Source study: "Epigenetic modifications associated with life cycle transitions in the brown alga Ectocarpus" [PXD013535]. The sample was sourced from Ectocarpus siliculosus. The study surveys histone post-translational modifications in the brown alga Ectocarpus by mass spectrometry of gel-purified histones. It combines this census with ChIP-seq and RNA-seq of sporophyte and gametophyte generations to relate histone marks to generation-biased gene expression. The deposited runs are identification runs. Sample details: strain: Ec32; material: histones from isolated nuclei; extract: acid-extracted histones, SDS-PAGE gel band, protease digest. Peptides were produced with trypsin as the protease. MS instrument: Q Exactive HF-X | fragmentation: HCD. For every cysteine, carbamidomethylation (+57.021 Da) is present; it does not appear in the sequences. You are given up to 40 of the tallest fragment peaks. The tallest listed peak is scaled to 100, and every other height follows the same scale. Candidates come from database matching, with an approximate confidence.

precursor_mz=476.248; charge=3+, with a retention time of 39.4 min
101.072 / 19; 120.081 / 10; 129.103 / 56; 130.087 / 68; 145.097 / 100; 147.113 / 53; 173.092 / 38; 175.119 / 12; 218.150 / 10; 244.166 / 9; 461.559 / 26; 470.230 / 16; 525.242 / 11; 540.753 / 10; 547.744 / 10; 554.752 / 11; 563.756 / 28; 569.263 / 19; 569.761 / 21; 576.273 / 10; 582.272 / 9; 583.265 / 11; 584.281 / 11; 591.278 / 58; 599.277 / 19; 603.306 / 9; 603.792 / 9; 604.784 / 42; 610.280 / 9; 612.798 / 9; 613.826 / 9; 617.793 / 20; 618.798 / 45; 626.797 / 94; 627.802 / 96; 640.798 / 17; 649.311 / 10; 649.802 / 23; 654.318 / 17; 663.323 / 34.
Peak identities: a2 = 173.092; y1 = 175.119; b5-H2O = 525.242; y5 = 603.306; y11++ = 613.826
Sequence: EAADRIPAADEIR
Estimated confidence: low, 45%
Also possible: EAADRLPAADEIR (low, 45%)
Measured neutral mass: 1425.722 Da